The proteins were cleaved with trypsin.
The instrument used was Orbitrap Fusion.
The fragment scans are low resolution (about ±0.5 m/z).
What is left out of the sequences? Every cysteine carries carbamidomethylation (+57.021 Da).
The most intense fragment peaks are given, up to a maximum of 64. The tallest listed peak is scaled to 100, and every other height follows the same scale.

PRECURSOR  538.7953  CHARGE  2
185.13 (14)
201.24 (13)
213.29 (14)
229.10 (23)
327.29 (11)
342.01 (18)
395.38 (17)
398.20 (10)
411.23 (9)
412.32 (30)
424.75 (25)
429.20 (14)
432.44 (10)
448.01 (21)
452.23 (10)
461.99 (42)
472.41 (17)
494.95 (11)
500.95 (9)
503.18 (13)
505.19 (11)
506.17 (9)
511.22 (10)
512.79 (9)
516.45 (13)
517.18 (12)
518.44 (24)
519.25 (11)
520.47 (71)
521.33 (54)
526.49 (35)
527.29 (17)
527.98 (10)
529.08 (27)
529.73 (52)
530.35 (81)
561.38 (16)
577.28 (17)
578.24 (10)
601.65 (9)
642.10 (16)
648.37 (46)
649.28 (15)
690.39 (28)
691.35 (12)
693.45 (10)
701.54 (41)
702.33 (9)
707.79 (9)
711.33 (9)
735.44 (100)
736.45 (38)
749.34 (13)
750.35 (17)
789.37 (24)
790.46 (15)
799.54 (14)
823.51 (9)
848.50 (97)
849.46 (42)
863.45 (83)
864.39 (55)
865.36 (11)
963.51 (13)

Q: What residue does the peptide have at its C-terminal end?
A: K, that is, lysine.

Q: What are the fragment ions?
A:
  229.10 b2
  411.23 b4-18
  424.75 y8(2+)
  429.20 b4
  529.73 precursor-18(2+)
  561.38 y5
  648.37 y6
  649.28 y6 M+1
  735.44 y7
  736.45 y7 M+1
  848.50 y8
  849.46 y8 M+1
  963.51 y9

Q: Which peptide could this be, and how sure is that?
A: LDISSIDVSK - very strong, 99%

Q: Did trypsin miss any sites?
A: It has none.

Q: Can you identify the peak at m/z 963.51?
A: The identity of the m/z 963.51 peak is y9: the last 9 residues (DISSIDVSK), charge 1+.